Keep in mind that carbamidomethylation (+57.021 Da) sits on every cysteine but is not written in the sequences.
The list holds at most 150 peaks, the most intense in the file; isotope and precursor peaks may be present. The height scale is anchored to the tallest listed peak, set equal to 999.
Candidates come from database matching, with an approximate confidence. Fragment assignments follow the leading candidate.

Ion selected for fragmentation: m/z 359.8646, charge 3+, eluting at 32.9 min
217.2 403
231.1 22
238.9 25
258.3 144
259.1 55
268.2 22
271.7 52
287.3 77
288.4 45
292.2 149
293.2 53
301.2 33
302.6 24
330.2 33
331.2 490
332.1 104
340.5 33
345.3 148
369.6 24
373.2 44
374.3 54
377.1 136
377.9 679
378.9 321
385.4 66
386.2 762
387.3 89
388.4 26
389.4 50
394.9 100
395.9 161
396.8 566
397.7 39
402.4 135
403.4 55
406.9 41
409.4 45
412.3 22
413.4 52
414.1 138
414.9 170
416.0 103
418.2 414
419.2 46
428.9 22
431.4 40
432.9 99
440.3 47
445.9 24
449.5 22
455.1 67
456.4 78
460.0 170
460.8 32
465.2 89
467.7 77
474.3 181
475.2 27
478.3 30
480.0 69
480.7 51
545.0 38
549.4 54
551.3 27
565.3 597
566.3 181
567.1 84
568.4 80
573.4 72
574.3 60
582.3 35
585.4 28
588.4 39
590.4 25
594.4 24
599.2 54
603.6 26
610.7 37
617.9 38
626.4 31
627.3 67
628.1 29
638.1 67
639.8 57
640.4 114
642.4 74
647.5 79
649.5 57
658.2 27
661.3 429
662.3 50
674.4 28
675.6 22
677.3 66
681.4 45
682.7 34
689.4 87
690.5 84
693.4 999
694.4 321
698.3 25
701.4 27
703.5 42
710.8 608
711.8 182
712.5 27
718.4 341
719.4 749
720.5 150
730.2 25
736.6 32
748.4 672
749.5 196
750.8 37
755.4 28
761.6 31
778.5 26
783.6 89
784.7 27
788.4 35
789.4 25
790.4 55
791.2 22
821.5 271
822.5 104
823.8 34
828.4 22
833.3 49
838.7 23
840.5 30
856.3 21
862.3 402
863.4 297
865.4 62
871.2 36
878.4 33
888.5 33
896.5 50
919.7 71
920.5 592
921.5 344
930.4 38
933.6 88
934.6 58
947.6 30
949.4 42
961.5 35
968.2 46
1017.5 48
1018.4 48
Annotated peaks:
c6 693.4
z3 386.2
z6 748.4
c5 565.3
c8 920.5
c3 331.2
z5 661.3
c4 418.2
c2 217.2
z7 862.3
c7 821.5
z8 933.6
Best hit: KANSFQQVR 99%
Modified residues: none
Monoisotopic mass: 1076.5727 Da
Explained intensity: 34%
Bond coverage: 8 of 8
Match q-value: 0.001
Protein match: High affinity immunoglobulin gamma Fc receptor I (Fcgr1, P26151)
Residues: 344-352

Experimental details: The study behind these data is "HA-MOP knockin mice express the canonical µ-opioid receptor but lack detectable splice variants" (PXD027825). Species: Mus musculus. Brain lysate HA immunoprecipitation, reduction/alkylation, SDS-PAGE, in-gel trypsin digestion of HA-MOP band; nanoLC (Ultimate 3000) on LTQ Orbitrap Velos with decision-tree CID/ETD, 3-4 technical replicate injections. Digest: trypsin. Instrument: LTQ Orbitrap Velos (fragmentation by ETD). Low-resolution MS/MS; allow 0.5 m/z on fragment masses.